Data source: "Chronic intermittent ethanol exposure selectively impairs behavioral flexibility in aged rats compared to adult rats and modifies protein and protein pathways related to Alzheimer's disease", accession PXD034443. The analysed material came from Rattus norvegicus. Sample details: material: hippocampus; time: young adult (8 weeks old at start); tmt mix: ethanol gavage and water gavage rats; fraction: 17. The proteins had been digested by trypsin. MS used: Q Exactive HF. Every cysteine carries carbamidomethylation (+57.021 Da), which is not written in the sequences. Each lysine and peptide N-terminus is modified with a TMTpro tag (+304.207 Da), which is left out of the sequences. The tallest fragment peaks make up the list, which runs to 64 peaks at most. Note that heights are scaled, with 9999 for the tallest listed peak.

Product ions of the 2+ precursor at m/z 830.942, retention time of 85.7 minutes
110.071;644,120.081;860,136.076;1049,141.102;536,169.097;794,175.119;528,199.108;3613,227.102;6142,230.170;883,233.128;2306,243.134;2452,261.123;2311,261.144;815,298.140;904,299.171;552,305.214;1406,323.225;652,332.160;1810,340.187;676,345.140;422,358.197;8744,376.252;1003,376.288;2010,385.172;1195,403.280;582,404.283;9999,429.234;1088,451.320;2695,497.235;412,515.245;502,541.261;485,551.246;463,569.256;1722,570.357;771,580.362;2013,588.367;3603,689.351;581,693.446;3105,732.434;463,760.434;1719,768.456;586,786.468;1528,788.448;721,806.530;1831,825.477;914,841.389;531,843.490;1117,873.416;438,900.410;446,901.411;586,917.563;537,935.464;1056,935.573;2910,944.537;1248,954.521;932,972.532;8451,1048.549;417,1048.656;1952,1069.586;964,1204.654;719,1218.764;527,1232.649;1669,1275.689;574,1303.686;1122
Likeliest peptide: VPSPTGEPYAPEL, 0.99
Modified residues: only the fixed ones; Molecular formula: C70[13C]7H118N14[15N]2O24; Share of listed intensity explained: 71%; Backbone bonds with an ion: 9 of 12; From protein: Molybdate-anion transporter (Mfsd5, B1WC12); Protein positions: 438-450; Organism: Rattus norvegicus; Precursor neutral mass: 1659.869 Da; Residues the ladder does not order: P2-S3, P4-T5, E12-L13
Annotated peaks: 261.144 is y_2 | 358.197 is y_3 | 429.234 is y_4 | 689.351 is y_6 | 404.283 is b_1 | 588.367 is b_3 | 786.468 is b_5 | 843.490 is b_6 | 972.532 is b_7 | 1069.586 is b_8 | 1232.649 is b_9 | 1303.686 is b_10 | 243.134 is y_2-H2O | 340.187 is y_3-H2O | 570.357 is b_3-H2O | 768.456 is b_5-H2O | 825.477 is b_6-H2O | 954.521 is b_7-H2O | 376.288 is a_1 | 944.537 is a_7 | 1204.654 is a_9 | 1275.689 is a_10 | 141.102 is int. AP-CO | 169.097 is int. AP | 199.108 is int. PT | 227.102 is int. EP | 233.128 is int. PY-CO | 261.123 is int. PY | 298.140 is int. APE | 332.160 is int. PYA | 385.172 is int. PTGE | 569.256 is int. PSPTGE | 136.076 is immonium Y | 305.214 is tag ion